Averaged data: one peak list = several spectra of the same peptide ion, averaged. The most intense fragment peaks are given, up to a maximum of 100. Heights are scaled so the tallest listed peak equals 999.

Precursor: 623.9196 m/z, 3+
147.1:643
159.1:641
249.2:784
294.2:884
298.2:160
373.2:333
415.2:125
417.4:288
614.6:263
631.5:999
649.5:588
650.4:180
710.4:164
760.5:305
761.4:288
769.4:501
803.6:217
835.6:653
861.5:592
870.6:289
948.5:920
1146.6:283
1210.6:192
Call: AEADADSDM[+15.9949]STEAHEFK
Conf.: 99%
Modified residues: oxidation on M9
Chemical formula: C75H112N20O34S
Matched intensity: 56%
Stretches of unproven order: A1-E2, A3-D6, D8-M9, A13-E15
Matched peaks: [(147.1, "y1"), (294.2, "y2"), (631.5, "y5"), (760.5, "y6"), (861.5, "y7"), (948.5, "y8"), (1210.6, "y10"), (649.5, "y11++"), (835.6, "y15++")]

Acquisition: This sample is of Zea mays origin. Precursor fragmentation: HCD. Fragment tolerance: 0.5 m/z.